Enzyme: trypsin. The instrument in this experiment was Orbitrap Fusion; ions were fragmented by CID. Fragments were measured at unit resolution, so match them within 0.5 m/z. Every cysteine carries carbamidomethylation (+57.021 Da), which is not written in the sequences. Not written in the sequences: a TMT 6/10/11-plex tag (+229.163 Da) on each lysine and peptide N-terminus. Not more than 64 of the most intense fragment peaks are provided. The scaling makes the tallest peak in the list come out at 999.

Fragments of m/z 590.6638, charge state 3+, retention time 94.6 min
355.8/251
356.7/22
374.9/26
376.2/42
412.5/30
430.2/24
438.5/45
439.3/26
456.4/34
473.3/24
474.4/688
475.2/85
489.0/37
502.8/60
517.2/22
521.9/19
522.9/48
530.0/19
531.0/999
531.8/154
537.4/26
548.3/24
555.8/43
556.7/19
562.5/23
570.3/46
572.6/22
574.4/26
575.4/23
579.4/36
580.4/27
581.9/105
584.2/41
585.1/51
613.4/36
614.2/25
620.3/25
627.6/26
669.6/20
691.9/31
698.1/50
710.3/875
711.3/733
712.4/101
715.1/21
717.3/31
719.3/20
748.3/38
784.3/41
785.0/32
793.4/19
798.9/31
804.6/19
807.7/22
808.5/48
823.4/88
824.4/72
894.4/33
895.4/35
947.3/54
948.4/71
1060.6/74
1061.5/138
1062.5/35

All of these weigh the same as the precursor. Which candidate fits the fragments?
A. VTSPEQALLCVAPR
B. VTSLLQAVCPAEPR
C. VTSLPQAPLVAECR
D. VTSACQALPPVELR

D (VTSACQALPPVELR).

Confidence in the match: 0.99
Fragment annotation: y6(2+) (355.8), b2 (430.2), b7(2+) (474.4), b3 (517.2), b8(2+) (531.0), y5 (613.4), y6 (710.3), b5 (748.3), y7 (823.4), y8 (894.4), b7 (947.3), b8 (1060.6)